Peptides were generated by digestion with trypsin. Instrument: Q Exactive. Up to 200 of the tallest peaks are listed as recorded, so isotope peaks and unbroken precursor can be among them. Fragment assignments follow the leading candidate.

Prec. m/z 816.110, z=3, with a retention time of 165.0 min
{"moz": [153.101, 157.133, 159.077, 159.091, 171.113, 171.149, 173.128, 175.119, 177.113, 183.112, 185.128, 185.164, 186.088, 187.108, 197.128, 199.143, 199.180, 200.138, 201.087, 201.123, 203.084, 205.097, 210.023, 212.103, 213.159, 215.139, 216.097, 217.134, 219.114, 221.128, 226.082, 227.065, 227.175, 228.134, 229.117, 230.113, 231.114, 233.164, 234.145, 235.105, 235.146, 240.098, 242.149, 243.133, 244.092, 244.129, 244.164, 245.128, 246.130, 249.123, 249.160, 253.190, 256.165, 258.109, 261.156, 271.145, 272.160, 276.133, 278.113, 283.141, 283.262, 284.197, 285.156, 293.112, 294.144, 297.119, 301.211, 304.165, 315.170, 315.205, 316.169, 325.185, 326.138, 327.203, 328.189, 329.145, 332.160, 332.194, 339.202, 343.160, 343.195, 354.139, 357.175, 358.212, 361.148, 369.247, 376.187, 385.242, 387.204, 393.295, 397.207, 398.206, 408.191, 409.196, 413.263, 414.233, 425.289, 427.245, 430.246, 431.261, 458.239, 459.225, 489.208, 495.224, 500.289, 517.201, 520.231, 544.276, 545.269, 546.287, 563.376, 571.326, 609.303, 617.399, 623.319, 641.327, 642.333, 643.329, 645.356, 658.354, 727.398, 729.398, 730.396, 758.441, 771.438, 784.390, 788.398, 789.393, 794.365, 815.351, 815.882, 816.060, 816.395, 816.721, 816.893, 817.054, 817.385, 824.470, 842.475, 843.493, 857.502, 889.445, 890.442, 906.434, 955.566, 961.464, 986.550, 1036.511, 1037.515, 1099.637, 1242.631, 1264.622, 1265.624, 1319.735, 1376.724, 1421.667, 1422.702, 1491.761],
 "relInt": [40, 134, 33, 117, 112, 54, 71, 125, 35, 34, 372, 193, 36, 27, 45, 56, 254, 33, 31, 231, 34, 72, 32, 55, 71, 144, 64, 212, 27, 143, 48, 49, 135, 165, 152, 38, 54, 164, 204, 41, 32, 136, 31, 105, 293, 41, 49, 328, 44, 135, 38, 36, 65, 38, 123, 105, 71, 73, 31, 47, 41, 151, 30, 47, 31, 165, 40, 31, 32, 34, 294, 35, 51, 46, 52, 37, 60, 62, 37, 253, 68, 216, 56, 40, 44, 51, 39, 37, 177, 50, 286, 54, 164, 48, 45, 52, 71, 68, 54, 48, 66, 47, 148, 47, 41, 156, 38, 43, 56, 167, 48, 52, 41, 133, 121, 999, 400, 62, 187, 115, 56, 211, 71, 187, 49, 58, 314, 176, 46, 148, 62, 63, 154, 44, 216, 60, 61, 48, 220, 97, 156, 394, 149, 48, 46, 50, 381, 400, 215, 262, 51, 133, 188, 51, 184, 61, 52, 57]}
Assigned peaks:
234.145 → y2 +SK
397.207 → y3 +Y
544.276 → y4 +F
641.327 → y5 +P
788.398 → y6 +F
889.445 → y7 +T
1036.511 → y8 +F
1264.622 → y10 +DL
1491.761 → y12 +VQ
185.128 → b2 +IA
316.169 → b3 +M
500.289 → b5 +LA
571.326 → b6 +A
729.398 → b8 +TG
842.475 → b9 +L
955.566 → b10 +I
623.319 → y5-18
824.470 → b9-18
157.133 → a2
212.103 → internal-ATG-18
230.113 → internal-ATG
244.129 → internal-AAT
256.165 → internal-LAA
272.160 → internal-TGL
284.197 → internal-GLI
343.160 → internal-VQD
343.195 → internal-ATGL
357.175 → internal-QDL
376.187 → internal-DLF
385.242 → internal-TGLI
387.204 → internal-AMLA
408.191 → internal-PFY
495.224 → internal-PFYS
235.146 → y2 isotope
409.196 → internal-PFY isotope
642.333 → y5 isotope
730.396 → b8 isotope
890.442 → y7 isotope
1037.515 → y8 isotope
1265.624 → y10 isotope
Rank 1: IAMLAATGLIVQDLFTFPFYSK - very high
Modifications: none
Molecular formula: C118H180N24O30S
Calculated mass: 2445.3018 Da
Cleavages seen: 15 of 21
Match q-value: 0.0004
Precursor neutral mass: 2445.308 Da
Order taken from the database: I1-A2, L4-A5, T7-G8, V11-Q12, D13-L14, S21-K22